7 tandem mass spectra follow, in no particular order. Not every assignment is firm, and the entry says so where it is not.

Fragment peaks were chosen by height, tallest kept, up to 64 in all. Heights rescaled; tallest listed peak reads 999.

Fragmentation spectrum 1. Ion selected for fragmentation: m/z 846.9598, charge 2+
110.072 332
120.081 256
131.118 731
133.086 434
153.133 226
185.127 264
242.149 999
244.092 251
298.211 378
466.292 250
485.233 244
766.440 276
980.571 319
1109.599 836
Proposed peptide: LQNEVETLTAQLAEK(+6.02)
Estimated confidence: firm
Other possibilities: nothing close
Fragment matches:
y1	153.133
LA internal	185.127
b2	242.149
NE internal	244.092
y4	466.292
b4	485.233
y7	766.440
y9	980.571
y10	1109.599

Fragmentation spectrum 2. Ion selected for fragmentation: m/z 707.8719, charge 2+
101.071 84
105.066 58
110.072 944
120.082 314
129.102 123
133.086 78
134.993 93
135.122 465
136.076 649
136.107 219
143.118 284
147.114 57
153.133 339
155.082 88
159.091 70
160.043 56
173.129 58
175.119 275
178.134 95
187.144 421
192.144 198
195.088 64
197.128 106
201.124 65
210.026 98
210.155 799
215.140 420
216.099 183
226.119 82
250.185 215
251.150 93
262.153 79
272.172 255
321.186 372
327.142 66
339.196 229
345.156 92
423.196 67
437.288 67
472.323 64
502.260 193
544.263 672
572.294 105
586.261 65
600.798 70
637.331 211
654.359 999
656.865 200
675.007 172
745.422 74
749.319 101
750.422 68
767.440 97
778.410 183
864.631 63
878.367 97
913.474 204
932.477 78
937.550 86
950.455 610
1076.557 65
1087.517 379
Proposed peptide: LTIHGDLYYEGK(+6.02)
Estimated confidence: firm
Other possibilities: nothing close
Fragment matches:
immonium H	110.072
y1-H2O	135.122
immonium Y	136.076
y1-NH3	136.107
y1	153.133
a2	187.144
y2-H2O	192.144
HG internal	195.088
b2-H2O	197.128
y2	210.155
b2	215.140
IH internal	251.150
y3-H2O	321.186
y3	339.196
IHGD internal	423.196
y4	502.260
y9^2	544.263
y10^2	600.798
b6	637.331
b7	750.422
y6	778.410
b8	913.474
y8	950.455
b9	1076.557
y9	1087.517

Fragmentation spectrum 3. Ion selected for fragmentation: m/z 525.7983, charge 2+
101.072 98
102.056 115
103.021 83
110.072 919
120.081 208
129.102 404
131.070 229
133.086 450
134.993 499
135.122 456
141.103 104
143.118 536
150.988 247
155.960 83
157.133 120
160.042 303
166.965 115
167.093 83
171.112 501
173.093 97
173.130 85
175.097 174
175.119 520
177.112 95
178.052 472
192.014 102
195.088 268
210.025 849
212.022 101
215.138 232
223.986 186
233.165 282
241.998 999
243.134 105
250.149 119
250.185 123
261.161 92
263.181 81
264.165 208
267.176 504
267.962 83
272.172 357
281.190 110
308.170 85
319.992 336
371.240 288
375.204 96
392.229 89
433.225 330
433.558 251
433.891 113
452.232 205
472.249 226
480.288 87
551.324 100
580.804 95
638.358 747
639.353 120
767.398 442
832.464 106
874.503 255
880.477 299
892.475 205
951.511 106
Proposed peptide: VAIESAAQQK(+6.02)
Estimated confidence: firm
Other possibilities: nothing close
Fragment matches:
immonium Q	101.072
immonium E	102.056
y1-H2O	135.122
a2	143.118
b2	171.112
y2-H2O	263.181
y2-NH3	264.165
y2	281.190
y7-H2O^2	375.204
y3-NH3	392.229
y4	480.288
y5	551.324
y6	638.358
y7	767.398
y8	880.477
y9	951.511

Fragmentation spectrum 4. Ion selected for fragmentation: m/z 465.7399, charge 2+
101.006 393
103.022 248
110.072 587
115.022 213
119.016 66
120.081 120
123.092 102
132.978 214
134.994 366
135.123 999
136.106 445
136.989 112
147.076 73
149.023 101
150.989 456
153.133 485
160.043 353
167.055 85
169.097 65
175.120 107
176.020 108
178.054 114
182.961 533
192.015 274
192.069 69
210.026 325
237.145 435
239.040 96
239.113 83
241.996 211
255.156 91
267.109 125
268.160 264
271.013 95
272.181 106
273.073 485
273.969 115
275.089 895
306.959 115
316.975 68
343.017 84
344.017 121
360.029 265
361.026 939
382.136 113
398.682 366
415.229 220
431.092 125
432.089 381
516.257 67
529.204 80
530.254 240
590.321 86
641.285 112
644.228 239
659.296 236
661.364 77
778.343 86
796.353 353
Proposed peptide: K(+6.02)HEDFDK(+6.02)
Estimated confidence: firm
Other possibilities: nothing close
Fragment matches:
immonium H	110.072
immonium F	120.081
y1-H2O	135.123
y1-NH3	136.106
y1	153.133
b2-NH3	255.156
y2	268.160
b2	272.181
HED internal	382.136
y6^2	398.682
y3	415.229
b4	516.257
HEDF internal	529.204
y4	530.254
y5-H2O	641.285
y5	659.296
b6	778.343
y6	796.353

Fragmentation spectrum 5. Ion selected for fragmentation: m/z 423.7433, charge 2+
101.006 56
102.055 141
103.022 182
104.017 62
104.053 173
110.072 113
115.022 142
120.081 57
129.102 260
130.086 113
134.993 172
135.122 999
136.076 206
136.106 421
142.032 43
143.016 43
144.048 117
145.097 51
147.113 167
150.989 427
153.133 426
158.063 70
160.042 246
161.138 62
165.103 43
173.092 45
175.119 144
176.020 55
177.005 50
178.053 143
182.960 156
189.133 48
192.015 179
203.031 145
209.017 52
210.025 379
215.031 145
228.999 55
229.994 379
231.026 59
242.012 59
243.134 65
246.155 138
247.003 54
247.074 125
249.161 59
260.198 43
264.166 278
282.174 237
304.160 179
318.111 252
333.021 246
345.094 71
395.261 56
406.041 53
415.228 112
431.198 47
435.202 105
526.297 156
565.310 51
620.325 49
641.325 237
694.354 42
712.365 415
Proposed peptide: K(+6.02)ADMLEK(+6.02)
Estimated confidence: firm
Other possibilities: nothing close
Fragment matches:
immonium E	102.055
immonium M	104.053
y1-H2O	135.122
y1-NH3	136.106
y1	153.133
b2-NH3	189.133
y2-H2O	264.166
y2	282.174
b3-NH3	304.160
ADM internal	318.111
y3	395.261
prec-NH3^2	415.228
ADML internal	431.198
b4-NH3	435.202
y4	526.297
b5	565.310
y5	641.325
b6	694.354
y6	712.365

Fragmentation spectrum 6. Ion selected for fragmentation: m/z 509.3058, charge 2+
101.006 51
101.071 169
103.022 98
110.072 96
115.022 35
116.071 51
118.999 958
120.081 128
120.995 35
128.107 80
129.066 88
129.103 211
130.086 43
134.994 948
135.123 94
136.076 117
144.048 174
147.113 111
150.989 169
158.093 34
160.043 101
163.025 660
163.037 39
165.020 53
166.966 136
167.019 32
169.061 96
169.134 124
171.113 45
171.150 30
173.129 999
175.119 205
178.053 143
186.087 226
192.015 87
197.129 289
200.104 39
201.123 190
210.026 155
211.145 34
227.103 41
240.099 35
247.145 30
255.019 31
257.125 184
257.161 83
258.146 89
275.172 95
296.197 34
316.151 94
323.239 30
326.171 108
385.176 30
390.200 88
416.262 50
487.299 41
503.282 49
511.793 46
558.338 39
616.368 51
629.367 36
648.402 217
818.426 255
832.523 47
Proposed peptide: GQALPEVVAK(+6.02)
Estimated confidence: tentative
Other possibilities: nothing close
Fragment matches:
immonium Q	101.071
y1-H2O	135.123
a2	158.093
b2-NH3	169.061
b2	186.087
b3-NH3	240.099
b3	257.125
y3	323.239
y6	648.402
y8	832.523

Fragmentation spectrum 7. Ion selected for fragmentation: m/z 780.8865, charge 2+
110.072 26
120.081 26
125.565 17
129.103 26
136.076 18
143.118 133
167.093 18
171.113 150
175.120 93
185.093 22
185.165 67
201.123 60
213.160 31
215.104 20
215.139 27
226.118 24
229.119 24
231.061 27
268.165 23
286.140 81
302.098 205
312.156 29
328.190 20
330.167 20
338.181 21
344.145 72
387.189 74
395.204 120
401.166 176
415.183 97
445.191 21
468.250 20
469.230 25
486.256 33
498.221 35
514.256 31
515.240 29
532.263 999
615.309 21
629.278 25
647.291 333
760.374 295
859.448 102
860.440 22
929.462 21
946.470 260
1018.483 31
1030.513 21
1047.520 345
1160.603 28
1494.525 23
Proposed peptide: VADDLTSVIN(+0.98)HGYR
Estimated confidence: firm
Other possibilities: nothing close
Fragment matches:
immonium H	110.072
immonium Y	136.076
a2	143.118
b2	171.113
y1	175.120
VI-CO internal	185.165
DL-CO internal	201.123
VI internal	213.160
LT internal	215.139
DL internal	229.119
DD internal	231.061
b3	286.140
ADD internal	302.098
DLT-H2O internal	312.156
VIN(+0.98) internal	328.190
DLT internal	330.167
y2	338.181
DDL internal	344.145
y3	395.204
b4	401.166
ADDL internal	415.183
DDLT internal	445.191
a5	486.256
b5	514.256
y4-NH3	515.240
y4	532.263
b6	615.309
y5	647.291
y6	760.374
y7	859.448
y8-NH3	929.462
y8	946.470
y9	1047.520
y10	1160.603

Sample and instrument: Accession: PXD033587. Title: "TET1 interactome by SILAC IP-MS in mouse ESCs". The sample originates from Mus musculus. The sample: material: embryonic stem cells; silac mix: Tet1 FLAG IP (light) vs empty vector IP (heavy). Enzyme used for proteolysis: trypsin. MS instrument: LTQ Orbitrap Velos | fragmentation: HCD.